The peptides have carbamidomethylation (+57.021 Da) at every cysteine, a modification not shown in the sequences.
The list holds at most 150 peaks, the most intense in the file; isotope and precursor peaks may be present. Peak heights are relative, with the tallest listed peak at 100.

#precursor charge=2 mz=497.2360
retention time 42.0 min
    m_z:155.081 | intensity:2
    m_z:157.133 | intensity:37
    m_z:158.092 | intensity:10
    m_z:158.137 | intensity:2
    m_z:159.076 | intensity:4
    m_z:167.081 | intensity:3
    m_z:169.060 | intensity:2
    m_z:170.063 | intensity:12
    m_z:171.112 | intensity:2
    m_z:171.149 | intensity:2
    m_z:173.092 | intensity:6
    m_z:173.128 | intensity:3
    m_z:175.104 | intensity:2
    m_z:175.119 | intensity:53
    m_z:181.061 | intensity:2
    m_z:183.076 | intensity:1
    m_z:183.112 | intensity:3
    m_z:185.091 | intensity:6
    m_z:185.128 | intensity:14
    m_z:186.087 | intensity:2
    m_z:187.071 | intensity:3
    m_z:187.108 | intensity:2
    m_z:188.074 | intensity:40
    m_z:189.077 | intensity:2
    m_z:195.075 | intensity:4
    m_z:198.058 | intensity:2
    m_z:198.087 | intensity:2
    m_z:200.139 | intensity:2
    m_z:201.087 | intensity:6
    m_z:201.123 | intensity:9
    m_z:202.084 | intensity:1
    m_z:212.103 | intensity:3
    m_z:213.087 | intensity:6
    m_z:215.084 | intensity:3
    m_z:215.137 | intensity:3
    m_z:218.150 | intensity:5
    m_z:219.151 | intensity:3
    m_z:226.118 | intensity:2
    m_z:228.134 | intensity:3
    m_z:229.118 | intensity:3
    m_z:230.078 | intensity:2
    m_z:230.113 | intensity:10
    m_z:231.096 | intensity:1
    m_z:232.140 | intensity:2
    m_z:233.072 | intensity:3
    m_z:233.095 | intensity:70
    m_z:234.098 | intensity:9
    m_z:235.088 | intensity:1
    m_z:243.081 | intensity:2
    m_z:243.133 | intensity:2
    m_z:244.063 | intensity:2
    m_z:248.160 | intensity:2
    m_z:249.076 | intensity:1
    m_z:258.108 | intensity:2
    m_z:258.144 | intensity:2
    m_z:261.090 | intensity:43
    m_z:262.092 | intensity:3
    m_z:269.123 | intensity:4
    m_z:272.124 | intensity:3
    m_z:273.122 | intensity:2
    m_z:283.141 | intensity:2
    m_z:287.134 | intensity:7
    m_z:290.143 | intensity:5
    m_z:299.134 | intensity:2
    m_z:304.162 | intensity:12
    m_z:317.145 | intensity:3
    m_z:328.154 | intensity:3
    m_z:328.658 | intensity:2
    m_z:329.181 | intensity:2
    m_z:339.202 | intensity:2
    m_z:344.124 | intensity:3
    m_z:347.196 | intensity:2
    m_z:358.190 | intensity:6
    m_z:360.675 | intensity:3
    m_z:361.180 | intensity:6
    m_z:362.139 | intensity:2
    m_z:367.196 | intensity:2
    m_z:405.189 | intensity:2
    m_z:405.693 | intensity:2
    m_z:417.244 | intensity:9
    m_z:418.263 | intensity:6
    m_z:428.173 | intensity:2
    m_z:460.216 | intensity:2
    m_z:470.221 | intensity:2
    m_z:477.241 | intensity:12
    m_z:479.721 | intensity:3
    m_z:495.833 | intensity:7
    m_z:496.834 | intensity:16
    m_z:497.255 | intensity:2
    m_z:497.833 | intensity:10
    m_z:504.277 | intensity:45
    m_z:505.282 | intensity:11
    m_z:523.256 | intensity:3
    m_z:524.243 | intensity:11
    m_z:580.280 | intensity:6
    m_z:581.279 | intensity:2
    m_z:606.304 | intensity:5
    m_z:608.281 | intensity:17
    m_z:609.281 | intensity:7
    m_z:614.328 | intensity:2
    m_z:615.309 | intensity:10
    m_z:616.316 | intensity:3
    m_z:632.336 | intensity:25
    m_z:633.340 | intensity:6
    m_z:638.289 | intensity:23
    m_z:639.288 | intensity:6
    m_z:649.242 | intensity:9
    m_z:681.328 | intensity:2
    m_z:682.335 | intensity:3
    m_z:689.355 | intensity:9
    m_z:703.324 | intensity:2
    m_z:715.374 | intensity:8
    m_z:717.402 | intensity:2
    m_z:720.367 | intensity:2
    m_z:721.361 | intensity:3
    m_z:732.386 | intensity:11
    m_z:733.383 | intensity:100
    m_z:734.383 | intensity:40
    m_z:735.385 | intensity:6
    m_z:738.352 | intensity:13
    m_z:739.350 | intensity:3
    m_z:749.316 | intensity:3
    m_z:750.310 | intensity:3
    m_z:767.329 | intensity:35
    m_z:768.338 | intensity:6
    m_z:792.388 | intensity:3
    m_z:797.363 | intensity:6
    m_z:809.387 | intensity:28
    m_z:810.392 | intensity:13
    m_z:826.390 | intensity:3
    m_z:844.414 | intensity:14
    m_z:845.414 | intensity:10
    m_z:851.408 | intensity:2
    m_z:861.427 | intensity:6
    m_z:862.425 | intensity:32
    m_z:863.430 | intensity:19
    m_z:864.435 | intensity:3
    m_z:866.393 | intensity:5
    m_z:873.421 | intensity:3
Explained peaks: 158.092 [y1-NH3] | 173.128 [internal-SL-CO] | 175.119 [y1] | 183.112 [internal-SL-H2O] | 201.123 [internal-SL] | 212.103 [internal-TQ-H2O] | 213.087 [internal-ET-H2O] | 215.137 [internal-LE-CO] | 230.113 [internal-TQ] | 231.096 [internal-ET] | 233.095 [a2] | 234.098 [a2 13C] | 243.081 [b2-H2O] | 243.133 [internal-LE] | 261.090 [b2] | 262.092 [b2 13C] | 287.134 [y2-NH3] | 299.134 [internal-TQS-H2O] | 304.162 [y2] | 317.145 [internal-TQS] | 329.181 [internal-QSL] | 344.124 [b3-H2O] | 358.190 [y6-H2O 2+] | 362.139 [b3] | 367.196 [y6 2+] | 417.244 [y3] | 504.277 [y4] | 505.282 [y4 13C] | 614.328 [y5-H2O] | 615.309 [y5-NH3] | 616.316 [y5-NH3 13C] | 632.336 [y5] | 633.340 [y5 13C] | 715.374 [y6-H2O] | 733.383 [y6] | 734.383 [y6 13C] | 735.385 [y6 13C2] | 844.414 [y7-H2O] | 845.414 [y7-H2O 13C] | 862.425 [y7] | 863.430 [y7 13C] | 864.435 [y7 13C2]
Candidate: METQSLER
Confidence: high, 99%
Mods: none
Molecular formula: C39H68N12O16S
Mass error: -2.3 ppm
Backbone bonds with an ion: 7 of 7
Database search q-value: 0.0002
Protein match: Deoxyribose-phosphate aldolase (deoC, Q5LN45)
Protein positions: 1-8

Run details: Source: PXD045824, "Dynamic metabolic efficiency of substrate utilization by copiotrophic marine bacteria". Species listed for the study: Alteromonas macleodii and Ruegeria pomeroyi DSS-3. Protein cleavage by trypsin. Measured on Orbitrap Fusion.